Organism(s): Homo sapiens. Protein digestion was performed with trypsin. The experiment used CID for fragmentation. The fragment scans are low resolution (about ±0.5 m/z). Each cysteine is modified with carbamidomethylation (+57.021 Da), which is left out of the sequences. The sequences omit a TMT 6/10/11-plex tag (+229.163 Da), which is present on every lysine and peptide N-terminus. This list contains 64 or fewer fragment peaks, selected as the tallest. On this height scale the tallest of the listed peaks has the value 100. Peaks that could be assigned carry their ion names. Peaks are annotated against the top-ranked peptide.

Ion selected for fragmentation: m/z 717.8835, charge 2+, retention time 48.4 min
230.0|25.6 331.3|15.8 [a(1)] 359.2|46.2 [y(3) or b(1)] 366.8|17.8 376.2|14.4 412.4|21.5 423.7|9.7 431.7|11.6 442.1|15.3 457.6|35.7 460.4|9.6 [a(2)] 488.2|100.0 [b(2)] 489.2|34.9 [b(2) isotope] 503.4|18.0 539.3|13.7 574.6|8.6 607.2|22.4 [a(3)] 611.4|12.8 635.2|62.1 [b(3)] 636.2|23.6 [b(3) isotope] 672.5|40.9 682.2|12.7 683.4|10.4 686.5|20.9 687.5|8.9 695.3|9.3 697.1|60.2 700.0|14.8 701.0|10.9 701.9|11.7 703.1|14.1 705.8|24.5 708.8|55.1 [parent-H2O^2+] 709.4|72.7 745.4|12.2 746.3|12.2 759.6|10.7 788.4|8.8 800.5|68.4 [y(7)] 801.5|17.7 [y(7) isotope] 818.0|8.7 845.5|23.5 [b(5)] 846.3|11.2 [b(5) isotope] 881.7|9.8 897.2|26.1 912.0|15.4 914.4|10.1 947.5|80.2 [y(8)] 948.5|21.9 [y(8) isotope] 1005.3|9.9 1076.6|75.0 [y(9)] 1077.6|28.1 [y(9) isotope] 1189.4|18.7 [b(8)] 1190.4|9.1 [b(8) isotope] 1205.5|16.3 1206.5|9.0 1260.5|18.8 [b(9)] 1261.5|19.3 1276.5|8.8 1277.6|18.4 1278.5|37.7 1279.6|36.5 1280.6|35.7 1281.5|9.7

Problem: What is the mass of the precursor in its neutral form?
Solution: Subtract 1.00728 from the m/z and multiply the result by 2: 1433.752 Da.

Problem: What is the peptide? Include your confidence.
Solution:
* EEFPLCALAR 0.99

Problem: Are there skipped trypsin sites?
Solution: Missed cleavages: none.

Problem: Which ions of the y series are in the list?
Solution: y7, y8 and y9.